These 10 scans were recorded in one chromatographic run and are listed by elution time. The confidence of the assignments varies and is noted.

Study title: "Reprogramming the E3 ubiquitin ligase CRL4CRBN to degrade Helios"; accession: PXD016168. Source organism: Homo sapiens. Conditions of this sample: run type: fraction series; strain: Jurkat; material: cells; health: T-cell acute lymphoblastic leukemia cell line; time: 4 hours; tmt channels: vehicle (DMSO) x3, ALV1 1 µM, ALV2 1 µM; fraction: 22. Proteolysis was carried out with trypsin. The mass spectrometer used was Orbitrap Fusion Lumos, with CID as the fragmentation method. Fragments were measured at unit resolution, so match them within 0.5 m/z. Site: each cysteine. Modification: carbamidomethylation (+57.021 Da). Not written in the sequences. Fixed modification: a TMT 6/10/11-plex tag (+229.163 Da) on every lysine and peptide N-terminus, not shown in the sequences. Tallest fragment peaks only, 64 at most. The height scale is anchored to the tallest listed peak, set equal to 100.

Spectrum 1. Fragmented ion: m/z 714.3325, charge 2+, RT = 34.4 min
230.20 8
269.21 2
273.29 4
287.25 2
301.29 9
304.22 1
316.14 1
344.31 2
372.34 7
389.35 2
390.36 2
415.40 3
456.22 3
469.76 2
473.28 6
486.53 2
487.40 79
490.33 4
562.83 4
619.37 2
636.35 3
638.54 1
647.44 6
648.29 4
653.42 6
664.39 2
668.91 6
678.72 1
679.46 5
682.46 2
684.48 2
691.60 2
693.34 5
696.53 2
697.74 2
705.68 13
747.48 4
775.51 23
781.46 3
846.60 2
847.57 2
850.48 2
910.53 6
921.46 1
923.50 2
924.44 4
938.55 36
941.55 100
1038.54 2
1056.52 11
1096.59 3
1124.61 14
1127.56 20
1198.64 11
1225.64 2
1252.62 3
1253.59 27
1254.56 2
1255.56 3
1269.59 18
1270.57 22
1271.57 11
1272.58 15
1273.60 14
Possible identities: {"AADCQYWER": 0.99}
Fragment matches:
- 273.29: a1+
- 301.29: b1+
- 304.22: y2+
- 344.31: a2+
- 372.34: b2+
- 473.28: y3-NH3+
- 487.40: b3+
- 490.33: y3+
- 636.35: y4-NH3+
- 647.44: b4+
- 653.42: y4+
- 705.68: prec-H2O++
- 747.48: a5+
- 775.51: b5+
- 781.46: y5+
- 910.53: a6+
- 921.46: b6-NH3+
- 923.50: y6-H2O+
- 924.44: y6-NH3+
- 938.55: b6+
- 941.55: y6+
- 1038.54: y7-H2O+
- 1056.52: y7+
- 1096.59: a7+
- 1124.61: b7+
- 1127.56: y8+
- 1225.64: a8+
- 1253.59: b8+
- 1254.56: b8+ isotope

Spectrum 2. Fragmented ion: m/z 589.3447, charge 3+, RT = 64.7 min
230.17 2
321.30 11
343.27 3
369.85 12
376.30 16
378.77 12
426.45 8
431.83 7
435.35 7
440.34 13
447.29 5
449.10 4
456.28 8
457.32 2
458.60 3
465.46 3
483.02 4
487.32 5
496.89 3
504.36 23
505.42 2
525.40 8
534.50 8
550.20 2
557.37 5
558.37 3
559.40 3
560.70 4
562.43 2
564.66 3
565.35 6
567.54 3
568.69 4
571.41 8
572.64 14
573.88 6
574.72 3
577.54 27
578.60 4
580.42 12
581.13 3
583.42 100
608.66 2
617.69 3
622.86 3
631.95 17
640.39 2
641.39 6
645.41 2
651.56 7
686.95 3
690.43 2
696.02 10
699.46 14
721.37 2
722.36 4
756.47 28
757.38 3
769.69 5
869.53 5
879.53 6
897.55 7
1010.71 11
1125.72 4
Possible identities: {"LLENPTIN[Deamidated]HQK": 0.99}
Fragment matches:
- 321.30: y3++
- 343.27: b1+
- 376.30: y1+
- 378.77: y4++
- 435.35: y5++
- 440.34: b6-H2O++
- 456.28: b2+
- 457.32: b2+ isotope
- 487.32: y2-NH3+
- 504.36: y2+
- 505.42: y2+ isotope
- 534.50: y7++
- 557.37: a3+
- 583.42: prec-H2O+++
- 631.95: b9++
- 641.39: y3+
- 696.02: b10++
- 699.46: b4+
- 756.47: y4+
- 757.38: y4+ isotope
- 869.53: y5+
- 879.53: b6-H2O+
- 897.55: b6+
- 1010.71: b7+
- 1125.72: b8+

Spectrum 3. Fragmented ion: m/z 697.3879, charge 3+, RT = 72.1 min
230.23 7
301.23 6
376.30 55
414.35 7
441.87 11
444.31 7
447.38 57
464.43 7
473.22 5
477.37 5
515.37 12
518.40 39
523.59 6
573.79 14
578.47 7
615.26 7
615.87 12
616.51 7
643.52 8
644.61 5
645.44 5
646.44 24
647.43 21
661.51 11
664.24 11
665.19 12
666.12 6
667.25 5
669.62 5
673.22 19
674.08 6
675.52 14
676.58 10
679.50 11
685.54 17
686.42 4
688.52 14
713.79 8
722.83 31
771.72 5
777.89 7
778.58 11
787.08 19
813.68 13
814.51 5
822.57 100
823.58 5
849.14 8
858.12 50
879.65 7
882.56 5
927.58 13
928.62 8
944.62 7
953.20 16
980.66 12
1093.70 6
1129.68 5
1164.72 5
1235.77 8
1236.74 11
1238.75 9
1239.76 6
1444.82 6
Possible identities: {"TIAQGNLSN[Deamidated]TDVQAAK": 0.95}
Fragment matches:
- 376.30: y1+
- 444.31: b2+
- 447.38: y2+
- 515.37: b3+
- 518.40: y3+
- 573.79: y9-NH3++ or y9-H2O++
- 615.87: b10++
- 643.52: b4+
- 646.44: y4+
- 673.22: b11++
- 722.83: b12++
- 777.89: b13-H2O++
- 787.08: b13++
- 813.68: b14-H2O++
- 822.57: b14++
- 849.14: b15-H2O++
- 858.12: b15++
- 927.58: b7+
- 928.62: b7+ isotope
- 944.62: y7-NH3+
- 1129.68: b9+
- 1444.82: b12+

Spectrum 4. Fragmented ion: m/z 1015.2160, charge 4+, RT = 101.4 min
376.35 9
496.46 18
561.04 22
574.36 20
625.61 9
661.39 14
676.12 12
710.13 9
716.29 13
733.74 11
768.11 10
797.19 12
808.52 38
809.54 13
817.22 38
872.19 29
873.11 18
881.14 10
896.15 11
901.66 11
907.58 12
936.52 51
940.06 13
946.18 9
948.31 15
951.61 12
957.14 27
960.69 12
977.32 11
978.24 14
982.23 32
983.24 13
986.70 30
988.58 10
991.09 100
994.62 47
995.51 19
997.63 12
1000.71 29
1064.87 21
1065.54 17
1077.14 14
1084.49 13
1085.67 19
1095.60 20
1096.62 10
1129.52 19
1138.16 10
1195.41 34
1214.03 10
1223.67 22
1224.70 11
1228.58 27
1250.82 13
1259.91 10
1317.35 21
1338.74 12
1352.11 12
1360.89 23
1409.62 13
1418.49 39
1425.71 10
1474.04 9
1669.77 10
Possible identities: {"STGVSFWTQDSDENEQEQQS[Phospho]DTEEGSNKK": 0.80, "STGVSFWTQDSDENEQEQQSDT[Phospho]EEGSNKK": 0.10}
Localization is not certain.
Fragment matches (first sequence):
- 376.35: y1+
- 496.46: y5++
- 561.04: y6++
- 574.36: b4+
- 625.61: y7++
- 661.39: b5+
- 676.12: y8++
- 716.29: y14+++
- 768.11: y10-H3PO4++
- 797.19: y16+++
- 808.52: b6+
- 809.54: b6+ isotope
- 817.22: y10++
- 881.14: y11++
- 896.15: y12-H3PO4++
- 907.58: y19+++
- 957.14: b15++
- 960.69: y13-H3PO4++
- 988.58: y21+++
- 991.09: prec-H3PO4++++
- 994.62: b7+
- 995.51: b7+ isotope
- 1084.49: y23+++
- 1085.67: b17++
- 1095.60: b8+
- 1096.62: b8+ isotope
- 1138.16: y15++
- 1195.41: y16++ or y26+++
- 1214.03: b19++
- 1223.67: b9+
- 1224.70: b9+ isotope
- 1259.91: y17++
- 1317.35: y18++
- 1338.74: b10+
- 1360.89: y19++
- 1418.49: y20++
- 1425.71: b11+
- 1669.77: b13+

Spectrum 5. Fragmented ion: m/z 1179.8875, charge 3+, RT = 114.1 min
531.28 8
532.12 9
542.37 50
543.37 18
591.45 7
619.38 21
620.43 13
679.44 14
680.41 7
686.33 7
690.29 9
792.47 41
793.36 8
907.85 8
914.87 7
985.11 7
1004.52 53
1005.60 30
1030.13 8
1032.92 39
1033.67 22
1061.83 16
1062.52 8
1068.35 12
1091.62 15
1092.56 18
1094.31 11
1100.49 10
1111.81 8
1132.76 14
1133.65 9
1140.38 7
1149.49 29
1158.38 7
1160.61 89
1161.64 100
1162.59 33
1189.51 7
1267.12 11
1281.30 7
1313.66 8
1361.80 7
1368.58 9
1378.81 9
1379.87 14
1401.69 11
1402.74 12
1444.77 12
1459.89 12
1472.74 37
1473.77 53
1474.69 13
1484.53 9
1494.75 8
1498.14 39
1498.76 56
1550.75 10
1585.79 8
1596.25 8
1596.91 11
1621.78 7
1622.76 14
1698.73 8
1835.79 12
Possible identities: {"FGGQPCQGVPGSAPCGQ[Deamidated]AGDTWSPDLHPVGGGR via the M+1 peak": 0.50, "FGGQPCQ[Deamidated]GVPGSAPCGQAGDTWSPDLHPVGGGR via the M+1 peak": 0.15, "FGGQPCQGVPGSAPCGQAGDTWSPDLHPVGGGR via the M+2 peak": 0.15, "something else": 0.20}
Either deamidation, or the instrument picked a heavier isotope.
Fragment matches (first sequence):
- 531.28: b8++
- 542.37: y6+
- 543.37: y6+ isotope
- 591.45: a4+
- 619.38: b4+
- 679.44: y7+
- 680.41: y7+ isotope
- 792.47: y8+
- 793.36: y8+ isotope
- 1004.52: y10+ or b7+
- 1032.92: y20++
- 1068.35: y21++
- 1091.62: y11+
- 1140.38: y23++
- 1160.61: b9+
- 1189.51: y24++
- 1267.12: y26++ or b23++
- 1361.80: y13-NH3+
- 1378.81: y13+
- 1401.69: b12+
- 1444.77: a13+
- 1459.89: y29++
- 1472.74: b13+
- 1498.14: b27++
- 1550.75: y15+
- 1596.25: b29++
- 1621.78: y16+

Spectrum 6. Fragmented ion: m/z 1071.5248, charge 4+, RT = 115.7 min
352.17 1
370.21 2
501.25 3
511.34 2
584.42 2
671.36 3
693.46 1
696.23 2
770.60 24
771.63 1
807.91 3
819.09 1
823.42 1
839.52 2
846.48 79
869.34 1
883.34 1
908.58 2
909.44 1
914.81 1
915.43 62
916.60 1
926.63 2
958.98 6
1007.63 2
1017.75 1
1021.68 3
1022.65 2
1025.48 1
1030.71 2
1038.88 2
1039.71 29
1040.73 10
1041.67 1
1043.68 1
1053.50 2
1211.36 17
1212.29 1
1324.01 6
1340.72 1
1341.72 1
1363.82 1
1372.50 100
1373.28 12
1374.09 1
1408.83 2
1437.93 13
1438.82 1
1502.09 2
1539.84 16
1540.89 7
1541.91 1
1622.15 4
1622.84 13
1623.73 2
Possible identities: {"SGPISPASIPGSQMPPQPPGSQSESSSHPALSQSPMPQER via the M+1 peak": 0.85, "something else": 0.15}
Fragment matches:
- 511.34: y4-H2O+
- 671.36: b5+
- 770.60: b14++
- 807.91: y23+++
- 915.43: y26+++
- 958.98: y27+++
- 1021.68: b9-H2O+
- 1022.65: b9-H2O+ isotope
- 1039.71: b9+
- 1040.73: b9+ isotope
- 1211.36: y23++
- 1324.01: y25++
- 1372.50: y26++
- 1408.83: b13+
- 1437.93: y27++
- 1539.84: b14+
- 1540.89: b14+ isotope
- 1622.15: y31++

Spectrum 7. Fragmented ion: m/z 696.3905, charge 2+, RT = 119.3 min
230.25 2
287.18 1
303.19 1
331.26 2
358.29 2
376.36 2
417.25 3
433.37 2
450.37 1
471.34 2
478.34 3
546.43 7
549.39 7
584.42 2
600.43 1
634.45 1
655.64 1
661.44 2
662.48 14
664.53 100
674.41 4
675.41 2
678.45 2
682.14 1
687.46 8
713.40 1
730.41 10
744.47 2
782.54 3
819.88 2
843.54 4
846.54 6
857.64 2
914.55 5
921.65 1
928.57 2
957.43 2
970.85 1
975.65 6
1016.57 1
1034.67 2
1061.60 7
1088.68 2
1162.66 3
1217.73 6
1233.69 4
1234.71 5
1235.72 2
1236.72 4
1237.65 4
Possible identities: {"TFALPSELER": 0.99}
Fragment matches:
- 331.26: b1+
- 417.25: y3+
- 478.34: b2+
- 546.43: y4+
- 549.39: b3+
- 662.48: b4+
- 687.46: prec-H2O++
- 730.41: y6+
- 843.54: y7+
- 846.54: b6+
- 914.55: y8+
- 975.65: b7+
- 1061.60: y9+
- 1088.68: b8+
- 1217.73: b9+

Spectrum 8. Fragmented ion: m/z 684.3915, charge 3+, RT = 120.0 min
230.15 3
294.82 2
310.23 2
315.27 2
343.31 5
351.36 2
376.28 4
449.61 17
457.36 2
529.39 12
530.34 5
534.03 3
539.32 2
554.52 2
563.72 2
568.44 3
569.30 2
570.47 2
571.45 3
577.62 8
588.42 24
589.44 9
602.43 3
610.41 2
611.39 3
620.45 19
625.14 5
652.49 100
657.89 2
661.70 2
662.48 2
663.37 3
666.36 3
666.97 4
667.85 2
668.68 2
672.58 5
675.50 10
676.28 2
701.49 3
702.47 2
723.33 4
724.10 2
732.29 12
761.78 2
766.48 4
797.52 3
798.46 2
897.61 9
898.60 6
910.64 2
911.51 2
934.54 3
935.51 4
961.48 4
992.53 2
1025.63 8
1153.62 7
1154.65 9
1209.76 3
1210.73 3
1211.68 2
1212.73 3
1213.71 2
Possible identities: {"SVLPPDGNGSPVLPDK via the M+1 peak": 0.80, "something else": 0.20}
Fragment matches:
- 351.36: y4++
- 376.28: y1+
- 449.61: y6++
- 529.39: b3+
- 530.34: b3+ isotope
- 568.44: b10-H2O++
- 577.62: b10++
- 588.42: y3+
- 589.44: y3+ isotope
- 666.36: b12-H2O++
- 675.50: b12++
- 701.49: y4+
- 732.29: b13++
- 897.61: y6+
- 898.60: y6+ isotope
- 1153.62: b10+
- 1212.73: y10+
- 1213.71: y10+ isotope

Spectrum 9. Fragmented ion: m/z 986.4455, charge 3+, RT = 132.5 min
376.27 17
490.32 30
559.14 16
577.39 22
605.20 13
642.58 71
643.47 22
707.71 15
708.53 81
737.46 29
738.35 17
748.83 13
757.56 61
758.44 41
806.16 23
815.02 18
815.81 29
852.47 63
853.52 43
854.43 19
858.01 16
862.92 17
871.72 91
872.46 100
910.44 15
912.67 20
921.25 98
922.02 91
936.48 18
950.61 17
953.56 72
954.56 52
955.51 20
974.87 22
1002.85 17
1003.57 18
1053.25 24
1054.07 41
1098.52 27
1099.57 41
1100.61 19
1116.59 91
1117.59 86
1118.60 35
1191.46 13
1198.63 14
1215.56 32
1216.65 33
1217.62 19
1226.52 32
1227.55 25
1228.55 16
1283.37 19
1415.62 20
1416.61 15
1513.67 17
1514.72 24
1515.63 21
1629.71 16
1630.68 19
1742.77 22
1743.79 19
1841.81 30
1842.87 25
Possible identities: {"MSGCDESTEGMVDIVYTDCSNK via the M+1 peak": 0.99}
Fragment matches:
- 376.27: y1+
- 490.32: y2+
- 577.39: y3+
- 707.71: b11++
- 737.46: y4+
- 738.35: y4+ isotope
- 757.56: b12++
- 806.16: b13-H2O++
- 815.02: b13++
- 852.47: y5+
- 853.52: y5+ isotope
- 871.72: b14++
- 921.25: b15++
- 936.48: y6-NH3+
- 953.56: y6+
- 954.56: y6+ isotope
- 1002.85: b16++
- 1053.25: b17++
- 1098.52: y7-H2O+
- 1099.57: y7-NH3+
- 1100.61: y7-NH3+ isotope
- 1116.59: y7+
- 1198.63: y8-NH3+
- 1215.56: y8+
- 1226.52: b9+
- 1227.55: b9+ isotope
- 1513.67: b12+

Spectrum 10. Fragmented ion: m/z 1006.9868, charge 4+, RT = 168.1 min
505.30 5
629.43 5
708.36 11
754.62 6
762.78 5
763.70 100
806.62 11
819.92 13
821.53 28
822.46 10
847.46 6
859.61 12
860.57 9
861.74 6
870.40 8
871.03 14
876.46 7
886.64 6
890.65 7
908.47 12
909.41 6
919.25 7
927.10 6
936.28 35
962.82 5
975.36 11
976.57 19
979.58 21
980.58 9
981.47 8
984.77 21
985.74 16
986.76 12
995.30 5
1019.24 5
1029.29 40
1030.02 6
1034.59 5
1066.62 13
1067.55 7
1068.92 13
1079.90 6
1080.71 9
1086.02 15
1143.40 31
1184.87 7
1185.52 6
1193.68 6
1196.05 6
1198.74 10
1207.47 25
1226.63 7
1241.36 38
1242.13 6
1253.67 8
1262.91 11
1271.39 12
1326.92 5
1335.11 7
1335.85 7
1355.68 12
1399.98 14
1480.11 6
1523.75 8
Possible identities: {"DSEFISASCEQQQDISVMTIPEHSDINDLEK via the M+1 peak": 0.90}
Fragment matches:
- 505.30: y2+
- 708.36: b4+
- 763.70: y11++
- 806.62: b12++
- 819.92: y12++
- 821.53: b5+
- 822.46: b5+ isotope
- 847.46: y5+
- 908.47: b6+
- 909.41: b6+ isotope
- 936.28: y14++
- 976.57: y15-H2O++
- 979.58: b7+
- 980.58: b7+ isotope
- 984.77: b15++
- 1029.29: y16++
- 1066.62: b8+
- 1067.55: b8+ isotope
- 1068.92: y26+++ or b17-H2O++
- 1086.02: y17++
- 1143.40: y18++ or b18++
- 1193.68: b19++
- 1207.47: y19++
- 1226.63: b9+
- 1241.36: b20-H2O++
- 1271.39: y20++
- 1355.68: b10+
- 1399.98: y22++